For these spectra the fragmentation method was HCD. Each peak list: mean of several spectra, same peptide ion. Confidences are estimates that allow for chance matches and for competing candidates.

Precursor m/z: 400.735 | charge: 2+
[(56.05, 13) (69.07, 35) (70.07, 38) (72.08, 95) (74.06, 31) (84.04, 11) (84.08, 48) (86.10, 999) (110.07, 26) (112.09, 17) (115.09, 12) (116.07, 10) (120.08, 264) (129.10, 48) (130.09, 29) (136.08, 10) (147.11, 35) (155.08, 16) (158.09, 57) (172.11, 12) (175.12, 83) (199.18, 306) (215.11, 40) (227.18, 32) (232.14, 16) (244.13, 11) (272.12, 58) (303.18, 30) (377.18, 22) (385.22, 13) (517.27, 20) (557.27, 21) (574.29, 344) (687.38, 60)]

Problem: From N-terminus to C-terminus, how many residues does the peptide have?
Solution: Residue count: 8.

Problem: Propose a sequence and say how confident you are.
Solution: IIGDVAGR, near certain, 99%

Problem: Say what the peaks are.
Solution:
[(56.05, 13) [?] (69.07, 35) [?] (70.07, 38) [?] (72.08, 95) [Imm-V] (74.06, 31) [?] (84.04, 11) [?] (84.08, 48) [?] (86.10, 999) [Imm-L/I] (110.07, 26) [?] (112.09, 17) [Imm-R-17] (115.09, 12) [?] (116.07, 10) [?] (120.08, 264) [?] (129.10, 48) [?] (130.09, 29) [?] (136.08, 10) [?] (147.11, 35) [?] (155.08, 16) [?] (158.09, 57) [y(1)-17] (172.11, 12) [?] (175.12, 83) [y(1)] (199.18, 306) [a(2)] (215.11, 40) [y(2)-17] (227.18, 32) [b(2)] (232.14, 16) [y(2)] (244.13, 11) [?] (272.12, 58) [int. GDV] (303.18, 30) [y(3)] (377.18, 22) [?] (385.22, 13) [y(4)-17] (517.27, 20) [y(5)] (557.27, 21) [y(6)-17] (574.29, 344) [y(6)] (687.38, 60) [y(7)]]

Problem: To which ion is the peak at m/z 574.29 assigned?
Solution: mz=574.29; ion=y(6); description=the last 6 residues (GDVAGR), charge 1+

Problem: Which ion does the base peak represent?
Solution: That's Imm-L/I at m/z 86.10, in other words the immonium ion of leucine or isoleucine.

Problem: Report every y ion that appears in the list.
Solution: y1, y2, y3, y5, y6 and y7.